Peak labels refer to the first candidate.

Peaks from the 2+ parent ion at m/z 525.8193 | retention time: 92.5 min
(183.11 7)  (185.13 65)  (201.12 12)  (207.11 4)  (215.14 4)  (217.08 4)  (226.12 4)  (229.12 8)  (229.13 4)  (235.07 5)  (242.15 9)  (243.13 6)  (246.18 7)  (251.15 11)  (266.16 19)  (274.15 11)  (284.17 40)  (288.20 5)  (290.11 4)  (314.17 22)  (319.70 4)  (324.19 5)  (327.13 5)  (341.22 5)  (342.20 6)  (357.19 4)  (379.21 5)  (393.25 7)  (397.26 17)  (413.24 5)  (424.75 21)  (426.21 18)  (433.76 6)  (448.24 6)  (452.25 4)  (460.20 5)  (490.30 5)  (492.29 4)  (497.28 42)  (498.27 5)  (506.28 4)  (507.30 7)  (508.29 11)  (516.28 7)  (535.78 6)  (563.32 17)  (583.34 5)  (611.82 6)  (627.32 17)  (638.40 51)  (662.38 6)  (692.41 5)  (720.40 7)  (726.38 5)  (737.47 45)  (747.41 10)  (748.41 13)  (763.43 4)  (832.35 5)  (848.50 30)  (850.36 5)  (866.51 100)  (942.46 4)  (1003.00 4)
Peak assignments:
185.13  b(2)
201.12  int(EV-CO)
215.14  int(IE-CO)
229.12  int(EV)
242.15  int(LQ)
243.13  int(IE)
251.15  int(LH)
266.16  y(2)-H2O
284.17  y(2)
314.17  b(3)
319.70  y(5)²⁺
324.19  int(IEV-H2O)
341.22  int(VLQ)
342.20  int(IEV)
379.21  int(QLH)
397.26  y(3)
413.24  b(4)
424.75  y(7)-H2O²⁺
433.76  y(7)²⁺
490.30  y(8)²⁺
492.29  int(LQLH)
507.30  y(4)-H2O
508.29  y(4)-NH3
638.40  y(5)
737.47  y(6)
848.50  y(7)-H2O
866.51  y(7)
Best match: AIEVLQLHK
P(correct): 99%
Modifications: none
Calculated mass: 1049.6233 Da
Error: +0.7 ppm
Explained intensity: 65%
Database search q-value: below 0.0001

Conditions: Sample from Chlorobaculum tepidum TLS. Recorded for this sample: material: whole cell lysate; time: 40 hours post incubation. Digestion of the proteins employed trypsin. Peptides were fragmented with HCD.